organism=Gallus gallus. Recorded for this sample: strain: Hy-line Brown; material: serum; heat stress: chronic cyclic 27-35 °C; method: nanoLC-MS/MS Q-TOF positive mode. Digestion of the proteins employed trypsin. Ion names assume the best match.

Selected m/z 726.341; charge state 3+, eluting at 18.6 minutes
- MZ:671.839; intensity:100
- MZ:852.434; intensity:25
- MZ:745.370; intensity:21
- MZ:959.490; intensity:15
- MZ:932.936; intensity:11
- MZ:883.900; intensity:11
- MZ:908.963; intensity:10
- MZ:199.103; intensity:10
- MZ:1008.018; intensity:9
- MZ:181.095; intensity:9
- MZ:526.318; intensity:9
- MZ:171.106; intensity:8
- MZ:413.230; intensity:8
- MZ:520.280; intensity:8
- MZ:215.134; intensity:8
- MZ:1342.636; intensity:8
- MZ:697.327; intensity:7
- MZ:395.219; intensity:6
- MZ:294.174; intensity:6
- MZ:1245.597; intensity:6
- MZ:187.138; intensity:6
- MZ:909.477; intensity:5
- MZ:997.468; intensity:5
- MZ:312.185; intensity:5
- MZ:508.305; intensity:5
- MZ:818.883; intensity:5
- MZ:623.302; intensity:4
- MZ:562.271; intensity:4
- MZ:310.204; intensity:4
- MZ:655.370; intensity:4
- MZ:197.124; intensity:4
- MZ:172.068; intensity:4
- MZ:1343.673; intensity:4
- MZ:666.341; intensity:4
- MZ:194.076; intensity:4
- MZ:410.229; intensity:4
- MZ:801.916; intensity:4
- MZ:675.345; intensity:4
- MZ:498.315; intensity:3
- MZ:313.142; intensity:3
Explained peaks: [(520.28, "y4+"), (818.88, "y13++"), (932.94, "y15++ +VE"), (313.14, "b3+ +SPQ"), (745.37, "y12-H2O++")]
Ranking:
#1 SPQVEEYNGVWPRDPFTR [toss-up, 60%]